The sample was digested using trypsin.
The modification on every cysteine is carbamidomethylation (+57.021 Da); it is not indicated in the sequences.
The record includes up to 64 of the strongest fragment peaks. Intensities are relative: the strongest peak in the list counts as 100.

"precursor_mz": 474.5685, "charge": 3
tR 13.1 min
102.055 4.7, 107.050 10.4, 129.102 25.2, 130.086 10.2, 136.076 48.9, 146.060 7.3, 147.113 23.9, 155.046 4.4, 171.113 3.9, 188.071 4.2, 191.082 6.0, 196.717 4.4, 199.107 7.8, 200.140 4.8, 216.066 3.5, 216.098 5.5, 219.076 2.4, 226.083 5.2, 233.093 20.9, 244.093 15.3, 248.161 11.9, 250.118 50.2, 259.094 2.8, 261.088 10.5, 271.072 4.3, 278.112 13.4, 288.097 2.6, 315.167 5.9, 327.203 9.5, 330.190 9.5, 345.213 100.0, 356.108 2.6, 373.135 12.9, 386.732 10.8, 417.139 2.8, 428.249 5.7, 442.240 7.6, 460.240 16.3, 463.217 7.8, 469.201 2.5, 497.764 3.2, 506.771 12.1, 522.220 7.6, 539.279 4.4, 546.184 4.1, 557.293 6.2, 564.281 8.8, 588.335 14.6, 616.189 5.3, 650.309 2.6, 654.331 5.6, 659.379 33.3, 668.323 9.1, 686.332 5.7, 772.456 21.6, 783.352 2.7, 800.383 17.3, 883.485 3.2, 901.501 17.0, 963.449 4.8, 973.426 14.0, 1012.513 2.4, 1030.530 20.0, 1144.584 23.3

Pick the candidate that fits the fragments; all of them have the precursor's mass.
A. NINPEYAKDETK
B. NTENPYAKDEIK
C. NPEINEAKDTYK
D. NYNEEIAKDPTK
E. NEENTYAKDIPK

Option D, NYNEEIAKDPTK.

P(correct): 99%
Assignments: y3 345.213; a2 250.118; immonium Y 136.076; y1-H2O 129.102; y1 147.113; y10 1144.584; y7 772.456; y8 901.501; y4 460.240; int(NE) 244.093; y5 588.335; b2 278.112; int(NEE) 373.135; y9-H2O^2 506.771; y2 248.161; y7^2 386.732; b2-NH3 261.088; y1-NH3 130.086; y3-H2O 327.203; y6^2 330.190; y10-NH3^2 564.281; int(PT) 199.107; int(AKD) 315.167; int(IAKD) 428.249; y11^2 654.331; int(NE-CO) 216.098; int(NE-H2O) 226.083; int(AK) 200.140; immonium E 102.055; int(PT-CO) 171.113; y8-H2O 883.485; int(EE) 259.094